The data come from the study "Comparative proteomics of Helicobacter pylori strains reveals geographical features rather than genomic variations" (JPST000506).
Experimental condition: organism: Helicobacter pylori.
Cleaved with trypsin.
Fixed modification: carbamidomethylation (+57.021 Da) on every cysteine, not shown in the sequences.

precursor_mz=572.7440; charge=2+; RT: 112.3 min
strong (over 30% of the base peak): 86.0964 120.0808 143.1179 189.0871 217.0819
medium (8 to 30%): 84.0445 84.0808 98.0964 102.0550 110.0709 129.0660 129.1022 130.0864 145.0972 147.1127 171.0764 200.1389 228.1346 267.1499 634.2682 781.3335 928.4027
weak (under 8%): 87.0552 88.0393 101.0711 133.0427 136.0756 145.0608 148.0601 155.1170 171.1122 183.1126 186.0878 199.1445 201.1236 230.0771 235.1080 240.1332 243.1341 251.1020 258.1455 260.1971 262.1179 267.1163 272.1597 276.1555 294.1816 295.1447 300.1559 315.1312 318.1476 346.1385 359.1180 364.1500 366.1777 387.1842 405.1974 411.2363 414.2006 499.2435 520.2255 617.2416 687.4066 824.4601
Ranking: {"TDFFNDEEK": 0.99}
Chemical formula: C50H69N11O20 | Calculated mass: 1143.4720 Da | Matched intensity: 57% | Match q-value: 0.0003 | Measured neutral mass: 1143.473 Da
Annotation: Imm-E-H2O 84.04; Imm-K-NH3 84.08; Imm-N 87.06; Imm-D 88.04; Imm-E 102.06; Imm-F 120.08; y1-H2O+ 129.10; y1-NH3+ 130.09; y1+ 147.11; a2+ 189.09; b2+ 217.08; internal-ND 230.08; y2-H2O+ 258.15; internal-FN 262.12; internal-FF-CO 267.15; y2+ 276.16; internal-FF 295.14; b3-H2O+ 346.14; internal-NDE 359.12; b3+ 364.15; y3-H2O+ 387.18; y3+ 405.20; y4+ 520.23; y5-NH3+ 617.24; y5+ 634.27; y6+ 781.33; y7+ 928.40